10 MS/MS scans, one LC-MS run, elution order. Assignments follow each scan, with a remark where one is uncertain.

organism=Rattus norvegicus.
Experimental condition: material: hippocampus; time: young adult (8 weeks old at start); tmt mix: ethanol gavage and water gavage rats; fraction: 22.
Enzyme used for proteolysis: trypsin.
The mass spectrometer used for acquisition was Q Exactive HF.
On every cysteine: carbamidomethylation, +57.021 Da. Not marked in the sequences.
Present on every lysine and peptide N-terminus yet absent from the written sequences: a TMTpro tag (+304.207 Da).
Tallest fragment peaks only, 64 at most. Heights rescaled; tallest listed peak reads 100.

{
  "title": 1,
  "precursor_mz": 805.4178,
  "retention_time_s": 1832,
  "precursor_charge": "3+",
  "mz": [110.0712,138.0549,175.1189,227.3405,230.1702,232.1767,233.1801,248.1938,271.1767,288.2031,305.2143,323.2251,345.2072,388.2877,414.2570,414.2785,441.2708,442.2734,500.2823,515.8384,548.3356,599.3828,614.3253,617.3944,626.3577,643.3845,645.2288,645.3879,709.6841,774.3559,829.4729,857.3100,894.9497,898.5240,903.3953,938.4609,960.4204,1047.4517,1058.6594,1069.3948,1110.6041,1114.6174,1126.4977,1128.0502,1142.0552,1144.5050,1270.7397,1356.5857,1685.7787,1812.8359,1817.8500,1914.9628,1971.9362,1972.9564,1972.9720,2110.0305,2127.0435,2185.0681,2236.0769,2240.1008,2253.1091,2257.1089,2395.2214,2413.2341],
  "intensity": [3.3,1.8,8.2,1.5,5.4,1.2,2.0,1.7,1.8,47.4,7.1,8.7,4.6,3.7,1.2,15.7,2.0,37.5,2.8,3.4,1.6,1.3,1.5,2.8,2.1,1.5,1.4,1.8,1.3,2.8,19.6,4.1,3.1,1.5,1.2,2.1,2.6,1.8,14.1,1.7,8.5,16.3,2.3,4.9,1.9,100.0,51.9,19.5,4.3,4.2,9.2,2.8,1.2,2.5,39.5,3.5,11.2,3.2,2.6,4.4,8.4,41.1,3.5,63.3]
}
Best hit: HPSKPDPSGECNPDLR
P(correct): 99%
Other possibilities: none
From protein: RB binding protein 4, chromatin remodeling factor (Rbbp7, A0A8I6AQI0)
Peak identities: y10 at 1144.5050; b6 at 1270.7397; y2 at 288.2031; y15 at 1972.9720; b1 at 442.2734; internal PSKPD at 829.4729; y12 at 1356.5857; a1 at 414.2785; b4 at 1058.6594; b14 at 2127.0435; y1 at 175.1189; tag ion at 305.2143; b14-NH3 at 2110.0305; Imm-H at 110.0712; y13++ at 894.9497; internal PSK at 617.3944; y6 at 774.3559; y4 at 500.2823; b12 at 1914.9628; y8 at 960.4204; y10-H2O at 1126.4977; b3 at 626.3577; y14++ at 938.4609; internal KPD at 645.3879; y9 at 1047.4517; y2-NH3 at 271.1767; y5 at 614.3253; internal PSGECN at 645.2288; internal PSK-H2O at 599.3828; y7 at 903.3953

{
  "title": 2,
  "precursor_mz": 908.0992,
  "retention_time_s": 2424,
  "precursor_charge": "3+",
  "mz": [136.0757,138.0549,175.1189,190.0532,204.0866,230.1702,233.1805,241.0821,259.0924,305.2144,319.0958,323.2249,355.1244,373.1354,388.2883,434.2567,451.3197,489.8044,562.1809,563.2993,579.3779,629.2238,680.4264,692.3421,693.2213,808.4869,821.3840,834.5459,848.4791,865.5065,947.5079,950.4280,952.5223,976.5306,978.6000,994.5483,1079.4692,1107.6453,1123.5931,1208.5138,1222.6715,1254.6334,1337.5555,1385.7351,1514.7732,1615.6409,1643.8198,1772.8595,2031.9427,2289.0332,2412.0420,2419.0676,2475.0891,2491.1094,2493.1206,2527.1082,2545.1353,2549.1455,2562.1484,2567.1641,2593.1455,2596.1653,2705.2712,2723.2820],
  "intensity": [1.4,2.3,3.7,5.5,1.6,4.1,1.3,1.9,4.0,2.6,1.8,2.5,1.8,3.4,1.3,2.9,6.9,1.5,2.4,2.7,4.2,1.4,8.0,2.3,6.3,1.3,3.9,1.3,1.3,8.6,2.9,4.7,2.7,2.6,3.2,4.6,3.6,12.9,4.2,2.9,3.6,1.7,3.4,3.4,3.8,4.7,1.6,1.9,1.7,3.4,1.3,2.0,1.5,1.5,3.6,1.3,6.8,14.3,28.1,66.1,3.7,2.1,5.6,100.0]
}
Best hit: EEEEEEEEYDEGSNLKR
P(correct): 99%
Other possibilities: none
From protein: Malectin (Mlec, Q5FVQ4)
Peak identities: y7 at 1107.6453; b5 at 950.4280; b10 at 1615.6409; b4 at 821.3840; y10 at 1514.7732; y1 at 175.1189; b6 at 1079.4692; y8 at 1222.6715; y9 at 1385.7351; b8 at 1337.5555; y16 at 2289.0332; y6 at 978.6000; b1 at 434.2567; b7 at 1208.5138; b2 at 563.2993; tag ion at 305.2144; b3 at 692.3421; y12 at 1772.8595; y11 at 1643.8198; y6++ at 489.8044; Imm-Y at 136.0757; y4 at 834.5459

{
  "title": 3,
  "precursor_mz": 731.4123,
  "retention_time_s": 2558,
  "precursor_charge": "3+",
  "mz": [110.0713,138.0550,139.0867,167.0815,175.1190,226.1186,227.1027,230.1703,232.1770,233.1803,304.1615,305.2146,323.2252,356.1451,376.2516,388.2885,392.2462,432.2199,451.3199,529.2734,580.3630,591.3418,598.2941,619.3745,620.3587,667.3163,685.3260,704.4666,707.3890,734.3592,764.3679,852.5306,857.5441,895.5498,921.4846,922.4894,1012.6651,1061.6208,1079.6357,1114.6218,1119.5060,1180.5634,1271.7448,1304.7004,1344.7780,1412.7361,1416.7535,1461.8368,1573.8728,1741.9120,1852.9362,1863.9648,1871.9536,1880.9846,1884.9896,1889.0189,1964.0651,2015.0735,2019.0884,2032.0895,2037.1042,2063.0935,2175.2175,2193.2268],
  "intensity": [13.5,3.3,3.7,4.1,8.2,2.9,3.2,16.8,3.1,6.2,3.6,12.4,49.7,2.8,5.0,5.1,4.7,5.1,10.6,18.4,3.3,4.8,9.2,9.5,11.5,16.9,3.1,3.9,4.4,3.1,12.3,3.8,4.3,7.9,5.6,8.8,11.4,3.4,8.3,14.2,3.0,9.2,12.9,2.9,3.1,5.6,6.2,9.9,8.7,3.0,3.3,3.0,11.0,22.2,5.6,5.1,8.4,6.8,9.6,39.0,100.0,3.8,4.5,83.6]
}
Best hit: SLDSVDSGDKEK
P(correct): 90%
Other possibilities: none
From protein: non-specific serine/threonine protein kinase (Lats1, F1M2K4)
Peak identities: y6 at 1271.7448; tag ion at 305.2146; b3 at 620.3587; y3 at 1012.6651; y1 at 451.3199; b9 at 1180.5634; b6 at 921.4846; b1 at 392.2462; b4 at 707.3890; y2 at 580.3630; b11 at 1741.9120

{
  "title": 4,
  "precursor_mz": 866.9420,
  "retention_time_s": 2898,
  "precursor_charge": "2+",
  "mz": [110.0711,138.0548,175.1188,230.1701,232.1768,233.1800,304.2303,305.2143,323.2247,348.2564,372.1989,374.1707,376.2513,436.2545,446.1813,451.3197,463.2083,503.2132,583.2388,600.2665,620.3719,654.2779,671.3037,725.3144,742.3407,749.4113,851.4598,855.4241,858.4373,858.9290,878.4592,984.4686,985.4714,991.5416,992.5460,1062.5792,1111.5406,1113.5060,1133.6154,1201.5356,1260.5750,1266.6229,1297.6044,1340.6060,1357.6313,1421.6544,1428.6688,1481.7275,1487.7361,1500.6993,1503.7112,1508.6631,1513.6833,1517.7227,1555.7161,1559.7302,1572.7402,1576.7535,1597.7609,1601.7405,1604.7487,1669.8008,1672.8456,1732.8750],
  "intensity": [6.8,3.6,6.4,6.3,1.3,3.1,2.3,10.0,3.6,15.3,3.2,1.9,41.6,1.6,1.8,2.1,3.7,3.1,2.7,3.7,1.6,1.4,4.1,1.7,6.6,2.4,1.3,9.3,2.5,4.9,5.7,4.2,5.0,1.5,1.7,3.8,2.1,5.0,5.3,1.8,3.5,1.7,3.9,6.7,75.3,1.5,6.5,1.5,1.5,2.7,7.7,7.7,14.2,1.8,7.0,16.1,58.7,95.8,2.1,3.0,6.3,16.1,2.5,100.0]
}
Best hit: APFEEIAAHCGAR
P(correct): 99%
Other possibilities: none
From protein: EFR3 homolog B (Efr3b, A0A8I5ZM57)
Peak identities: p at 1732.8750; y12 at 1357.6313; b1 at 376.2513; a1 at 348.2564; tag ion at 305.2143; y8 at 855.4241; Imm-H at 110.0711; y12-NH3 at 1340.6060; y7 at 742.3407; y1 at 175.1188; b5 at 878.4592; b8 at 1133.6154; y9 isotope at 985.4714; y10 at 1113.5060; y9 at 984.4686; y6 at 671.3037; b7 at 1062.5792; y4 at 463.2083; y5 at 600.2665; y11 at 1260.5750; internal PFEE at 503.2132; y5-NH3 at 583.2388; b4 at 749.4113; internal PFE at 374.1707; y4-NH3 at 446.1813; y7-NH3 at 725.3144; b6 isotope at 992.5460; b3 at 620.3719; b11 at 1487.7361; b6 at 991.5416; y6-NH3 at 654.2779

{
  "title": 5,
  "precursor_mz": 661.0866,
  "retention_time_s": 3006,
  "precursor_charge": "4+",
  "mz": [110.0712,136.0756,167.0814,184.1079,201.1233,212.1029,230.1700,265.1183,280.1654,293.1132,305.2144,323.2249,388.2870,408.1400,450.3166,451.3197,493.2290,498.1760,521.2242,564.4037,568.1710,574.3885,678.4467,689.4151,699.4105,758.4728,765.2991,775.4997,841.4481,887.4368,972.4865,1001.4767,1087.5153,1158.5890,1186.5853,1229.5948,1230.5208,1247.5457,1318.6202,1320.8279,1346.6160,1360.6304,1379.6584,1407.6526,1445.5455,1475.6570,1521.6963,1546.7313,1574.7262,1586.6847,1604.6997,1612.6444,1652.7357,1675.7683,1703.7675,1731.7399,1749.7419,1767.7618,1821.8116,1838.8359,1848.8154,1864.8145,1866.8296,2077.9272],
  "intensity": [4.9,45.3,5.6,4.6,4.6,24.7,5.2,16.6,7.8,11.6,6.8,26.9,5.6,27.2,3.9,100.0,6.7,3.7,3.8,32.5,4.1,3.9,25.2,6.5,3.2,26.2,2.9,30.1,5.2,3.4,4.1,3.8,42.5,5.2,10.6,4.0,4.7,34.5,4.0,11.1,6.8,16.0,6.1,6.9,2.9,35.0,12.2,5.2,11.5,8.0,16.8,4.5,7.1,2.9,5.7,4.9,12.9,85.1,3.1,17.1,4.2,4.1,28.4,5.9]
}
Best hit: YEDICPSTHNMDVPNIK
P(correct): 99%
Other possibilities: none
Peak identities: y1 at 451.3197; b12 at 1767.7618; Imm-Y at 136.0756; y2 at 564.4037; y4 at 775.4997; b13 at 1866.8296; y4-NH3 at 758.4728; y3 at 678.4467; internal PN at 212.1029; a13 at 1838.8359; b12-H2O at 1749.7419; b10 at 1521.6963; b11 at 1652.7357; b9 at 1407.6526; tag ion at 305.2144; a9 at 1379.6584; b15 at 2077.9272; Imm-H at 110.0712; internal PN-CO at 184.1079; b13-H2O at 1848.8154; internal HNMD at 498.1760

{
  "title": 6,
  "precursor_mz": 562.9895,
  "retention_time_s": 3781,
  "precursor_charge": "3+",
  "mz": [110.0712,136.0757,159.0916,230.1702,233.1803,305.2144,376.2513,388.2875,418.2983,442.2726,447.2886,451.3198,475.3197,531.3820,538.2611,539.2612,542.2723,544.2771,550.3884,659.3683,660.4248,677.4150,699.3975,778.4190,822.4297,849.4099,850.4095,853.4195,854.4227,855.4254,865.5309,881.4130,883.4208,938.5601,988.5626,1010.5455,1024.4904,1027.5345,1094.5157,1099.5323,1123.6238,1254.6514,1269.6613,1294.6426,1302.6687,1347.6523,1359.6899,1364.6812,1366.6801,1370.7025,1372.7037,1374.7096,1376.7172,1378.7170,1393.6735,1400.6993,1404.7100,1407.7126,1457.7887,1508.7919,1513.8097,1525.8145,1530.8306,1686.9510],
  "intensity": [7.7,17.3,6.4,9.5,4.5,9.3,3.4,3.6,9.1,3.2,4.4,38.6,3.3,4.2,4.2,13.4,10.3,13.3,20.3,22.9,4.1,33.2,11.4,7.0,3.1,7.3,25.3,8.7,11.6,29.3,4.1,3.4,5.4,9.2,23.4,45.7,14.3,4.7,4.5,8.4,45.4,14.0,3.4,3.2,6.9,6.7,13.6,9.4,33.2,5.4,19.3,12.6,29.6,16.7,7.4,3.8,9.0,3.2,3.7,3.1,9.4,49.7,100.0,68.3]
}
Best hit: AADPYSDLVK
P(correct): 90%
Other possibilities: none
From protein: Metal transporter (Cnnm1, A0A8I6G7K3)
Peak identities: p at 1686.9510; y1 at 451.3198; b4 at 659.3683; y2 at 550.3884; Imm-Y at 136.0757; b7 at 1024.4904; tag ion at 305.2144; b2 at 447.2886; y5 at 865.5309; b1 at 376.2513; b5 at 822.4297

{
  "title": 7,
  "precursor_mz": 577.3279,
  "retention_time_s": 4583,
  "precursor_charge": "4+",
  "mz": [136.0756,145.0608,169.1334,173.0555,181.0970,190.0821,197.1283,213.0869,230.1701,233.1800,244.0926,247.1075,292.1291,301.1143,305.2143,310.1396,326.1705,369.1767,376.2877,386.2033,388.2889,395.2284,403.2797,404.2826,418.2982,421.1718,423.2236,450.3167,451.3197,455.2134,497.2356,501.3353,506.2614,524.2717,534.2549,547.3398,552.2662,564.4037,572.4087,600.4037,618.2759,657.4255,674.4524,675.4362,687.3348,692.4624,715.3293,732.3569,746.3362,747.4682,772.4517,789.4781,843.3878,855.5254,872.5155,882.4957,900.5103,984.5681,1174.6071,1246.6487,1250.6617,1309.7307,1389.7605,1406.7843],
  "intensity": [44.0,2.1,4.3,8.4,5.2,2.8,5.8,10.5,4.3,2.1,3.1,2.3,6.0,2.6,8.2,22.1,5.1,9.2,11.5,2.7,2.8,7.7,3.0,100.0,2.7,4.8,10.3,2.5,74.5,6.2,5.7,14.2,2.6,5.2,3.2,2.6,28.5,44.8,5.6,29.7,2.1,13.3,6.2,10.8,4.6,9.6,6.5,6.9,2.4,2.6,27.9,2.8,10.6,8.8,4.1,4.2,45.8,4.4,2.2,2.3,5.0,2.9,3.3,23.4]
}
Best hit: VPVGDQPPDIEYQIK
P(correct): 99%
Other possibilities: none
From protein: Dynamin-2 (Dnm2, P39052)
Peak identities: b1 at 404.2826; y1 at 451.3197; b6 at 900.5103; y2 at 564.4037; Imm-Y at 136.0756; b3 at 600.4037; internal PPDIE at 552.2662; b5 at 772.4517; y9 at 1406.7843; internal PPD at 310.1396; b2 at 501.3353; b4 at 657.4255; a1 at 376.2877; y3-NH3 at 675.4362; internal PD at 213.0869; internal PPDI at 423.2236; y3 at 692.4624; internal PVGD at 369.1767; y4 at 855.5254; internal GD at 173.0555; tag ion at 305.2143; internal PPDIEY at 715.3293; internal PDIE at 455.2134; y3-H2O at 674.4524; internal YQ at 292.1291; internal PV at 197.1283; internal PVGDQ at 497.2356; a3 at 572.4087; internal PDI at 326.1705; internal EYQ at 421.1718; y5 at 984.5681; internal PV-CO at 169.1334; b6-H2O at 882.4957; a6 at 872.5155; y9-NH3 at 1389.7605; internal IEYQ at 534.2549; internal DQ at 244.0926; y8 at 1309.7307; internal GDQ at 301.1143; internal PDIEYQ at 746.3362; internal GD-CO at 145.0608; internal PDIEY at 618.2759

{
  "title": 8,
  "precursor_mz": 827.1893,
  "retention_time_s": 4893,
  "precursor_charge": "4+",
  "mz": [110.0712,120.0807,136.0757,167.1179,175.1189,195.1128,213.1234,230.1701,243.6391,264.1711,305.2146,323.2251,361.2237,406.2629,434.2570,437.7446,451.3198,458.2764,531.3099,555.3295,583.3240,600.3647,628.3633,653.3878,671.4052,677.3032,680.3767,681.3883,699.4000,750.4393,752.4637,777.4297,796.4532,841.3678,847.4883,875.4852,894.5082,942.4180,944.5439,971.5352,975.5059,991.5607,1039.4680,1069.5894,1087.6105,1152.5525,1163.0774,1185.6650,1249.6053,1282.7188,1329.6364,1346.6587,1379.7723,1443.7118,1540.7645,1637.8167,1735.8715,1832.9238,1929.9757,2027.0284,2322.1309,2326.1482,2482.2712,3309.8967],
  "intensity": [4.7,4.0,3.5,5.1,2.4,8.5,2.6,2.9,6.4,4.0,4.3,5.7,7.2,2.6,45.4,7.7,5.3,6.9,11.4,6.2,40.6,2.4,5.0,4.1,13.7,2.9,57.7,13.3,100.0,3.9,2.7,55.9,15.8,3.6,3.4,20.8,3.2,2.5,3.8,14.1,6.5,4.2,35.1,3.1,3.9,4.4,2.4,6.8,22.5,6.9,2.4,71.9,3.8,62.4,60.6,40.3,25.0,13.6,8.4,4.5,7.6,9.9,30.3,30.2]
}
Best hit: EPPAPPPPPPPPPPPPPPPLPTYASCSPR
P(correct): 90%
Other possibilities: none
From protein: WAS/WASL-interacting protein family member 3 (Wipf3, Q9Z0G8)
Peak identities: b4 at 699.4000; b1 at 434.2570; internal PPPPPP at 583.3240; b5 at 796.4532; a4 at 671.4052; b4-H2O at 681.3883; b2 at 531.3099; b3 at 628.3633; tag ion at 305.2146; b8 at 1087.6105; Imm-Y at 136.0757; y6 at 677.3032; a1 at 406.2629; a3 at 600.3647; y1 at 175.1189

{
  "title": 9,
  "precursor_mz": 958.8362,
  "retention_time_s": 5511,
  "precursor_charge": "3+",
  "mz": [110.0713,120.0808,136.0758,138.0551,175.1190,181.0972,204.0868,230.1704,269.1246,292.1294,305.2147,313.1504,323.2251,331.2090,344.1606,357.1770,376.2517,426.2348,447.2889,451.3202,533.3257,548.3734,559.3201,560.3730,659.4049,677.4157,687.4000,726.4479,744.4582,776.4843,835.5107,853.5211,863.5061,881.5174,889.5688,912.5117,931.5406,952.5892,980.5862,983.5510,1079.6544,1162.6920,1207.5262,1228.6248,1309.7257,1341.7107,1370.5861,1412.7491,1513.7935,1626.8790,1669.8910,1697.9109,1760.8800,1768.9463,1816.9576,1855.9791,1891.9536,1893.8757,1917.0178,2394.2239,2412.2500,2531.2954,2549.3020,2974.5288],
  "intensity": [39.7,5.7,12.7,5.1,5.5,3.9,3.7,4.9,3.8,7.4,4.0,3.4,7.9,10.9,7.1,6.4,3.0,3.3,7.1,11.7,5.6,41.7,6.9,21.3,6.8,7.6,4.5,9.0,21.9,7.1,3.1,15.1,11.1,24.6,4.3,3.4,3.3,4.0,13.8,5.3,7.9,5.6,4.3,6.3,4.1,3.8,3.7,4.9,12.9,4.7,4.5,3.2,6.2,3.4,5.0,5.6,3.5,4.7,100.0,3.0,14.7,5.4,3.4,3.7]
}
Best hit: DLPGPQAPPASGLQGLDDIGYIGYR
P(correct): 60%
Other possibilities: anything else (40%)
Peak identities: Imm-Y at 136.0758; a4 at 659.4049; b2 at 533.3257; y1 at 175.1190; b7 at 983.5510; b4 at 687.4000; tag ion at 305.2147; y18 at 1891.9536; b6 at 912.5117

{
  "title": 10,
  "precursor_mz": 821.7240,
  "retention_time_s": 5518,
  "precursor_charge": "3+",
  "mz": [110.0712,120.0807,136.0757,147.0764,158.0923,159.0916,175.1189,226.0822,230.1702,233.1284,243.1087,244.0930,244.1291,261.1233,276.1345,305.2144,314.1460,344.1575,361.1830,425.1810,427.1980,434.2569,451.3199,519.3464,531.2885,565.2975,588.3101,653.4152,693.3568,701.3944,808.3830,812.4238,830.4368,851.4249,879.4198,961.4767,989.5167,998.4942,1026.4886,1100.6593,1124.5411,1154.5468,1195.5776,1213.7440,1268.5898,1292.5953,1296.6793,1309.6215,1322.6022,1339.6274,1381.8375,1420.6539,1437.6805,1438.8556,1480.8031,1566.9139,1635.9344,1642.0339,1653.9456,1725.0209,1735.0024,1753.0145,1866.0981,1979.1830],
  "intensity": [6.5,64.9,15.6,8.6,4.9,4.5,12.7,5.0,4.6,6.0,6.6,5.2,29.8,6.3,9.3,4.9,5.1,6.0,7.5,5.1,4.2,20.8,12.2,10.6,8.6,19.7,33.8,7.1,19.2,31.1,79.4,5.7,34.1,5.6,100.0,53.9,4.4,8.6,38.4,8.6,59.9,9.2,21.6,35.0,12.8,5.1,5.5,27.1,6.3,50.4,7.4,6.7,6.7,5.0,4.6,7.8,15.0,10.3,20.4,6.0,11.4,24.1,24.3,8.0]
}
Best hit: EMQDAFQNAYMELGGLGER
P(correct): 99%
Other possibilities: none
From protein: Sodium/potassium-transporting ATPase subunit alpha-2 (Atp1a2, P06686)
Peak identities: b5 at 879.4198; b4 at 808.3830; Imm-F at 120.0807; y10 at 1124.5411; y9 at 961.4767; b9 at 1339.6274; b6 at 1026.4886; y8 at 830.4368; y6 at 588.3101; y7 at 701.3944; y12 at 1309.6215; y11 at 1195.5776; b1 at 434.2569; b2 at 565.2975; b3 at 693.3568; Imm-Y at 136.0757; b8 at 1268.5898; y1 at 175.1189; internal FQ at 276.1345; b7 at 1154.5468; a6 at 998.4942; y5 at 531.2885; y3 at 361.1830; y13 at 1437.6805; y13-NH3 at 1420.6539; internal QN at 243.1087; b9-NH3 at 1322.6022; y3-NH3 at 344.1575; y8-H2O at 812.4238; a5 at 851.4249; internal QD at 244.0930; internal QNA at 314.1460; y12-NH3 at 1292.5953; tag ion at 305.2144; y1-NH3 at 158.0923